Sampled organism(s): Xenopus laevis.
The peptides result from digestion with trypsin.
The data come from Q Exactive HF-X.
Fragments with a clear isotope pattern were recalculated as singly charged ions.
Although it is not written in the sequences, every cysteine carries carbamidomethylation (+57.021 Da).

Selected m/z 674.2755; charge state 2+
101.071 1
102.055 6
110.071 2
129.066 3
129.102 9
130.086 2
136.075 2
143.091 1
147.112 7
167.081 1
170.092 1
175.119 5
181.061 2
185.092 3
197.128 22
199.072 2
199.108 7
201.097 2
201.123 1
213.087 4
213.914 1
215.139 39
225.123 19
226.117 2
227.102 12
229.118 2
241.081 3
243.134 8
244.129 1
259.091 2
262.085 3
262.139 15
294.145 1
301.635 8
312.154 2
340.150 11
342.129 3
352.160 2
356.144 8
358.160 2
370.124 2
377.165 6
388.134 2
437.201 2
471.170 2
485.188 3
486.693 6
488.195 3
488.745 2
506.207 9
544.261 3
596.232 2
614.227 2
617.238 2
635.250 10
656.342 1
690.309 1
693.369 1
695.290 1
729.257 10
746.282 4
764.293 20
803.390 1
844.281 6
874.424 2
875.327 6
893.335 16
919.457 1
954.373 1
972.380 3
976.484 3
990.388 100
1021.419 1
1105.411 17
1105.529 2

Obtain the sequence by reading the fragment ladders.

Precursor m/z 674.2755 at 2+ works out to 1346.536 Da neutral mass.

y series from the C-terminal end, starting value H2O + H+ (19.018):
y1 147.112: +128.094 = K
y2 262.139: +115.027 = D
y3 377.165: +115.026 = D
y4 506.207: +129.042 = E
y5 635.250: +129.043 = E
y6 764.293: +129.043 = E
y7 893.335: +129.042 = E
y8 990.388: +97.053 = P
y9 1105.411: +115.023 = D
From: last y ion; to: whole peptide (MH+); difference: 242.13 = possibly E + L/I, or K + N (order not shown)

b ions, from the N-terminus, starting at a proton (1.007):
b2 243.134: +242.127 = possibly E + L/I, or K + N (order not shown)
b3 358.160: +115.026 = D

From these steps alone: <242.127>DPEEEEDDK.

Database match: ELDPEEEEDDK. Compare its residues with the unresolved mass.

242.127 Da is EL, whose residues add up to 242.127.
Calculated mass 1346.536 Da; observed 1346.536 Da.

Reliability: 99%
Assigned peaks: 147.11: y1, 262.14: y2, 377.17: y3, 506.21: y4, 635.25: y5, 764.29: y6, 893.34: y7, 990.39: y8, 1105.41: y9, 243.13: b2, 358.16: b3, 129.10: y1-H2O, 130.09: y1-NH3, 244.13: y2-H2O, 488.20: y4-H2O, 617.24: y5-H2O, 746.28: y6-H2O, 875.33: y7-H2O, 972.38: y8-H2O, 486.69: y8-H2O++, 225.12: b2-H2O, 340.15: b3-H2O, 437.20: b4-H2O, 695.29: b6-H2O, 102.06: a1, 215.14: a2, 185.09: int DP-CO, 199.11: int PE-CO, 201.12: int LD-CO, 213.09: int DP, 227.10: int PE, 229.12: int LD, 241.08: int EE-H2O, 259.09: int EE, 342.13: int DPE, 356.14: int PEE, 370.12: int EEE-H2O, 388.13: int EEE, 471.17: int DPEE, 485.19: int PEEE, 614.23: int PEEEE, 729.26: int PEEEED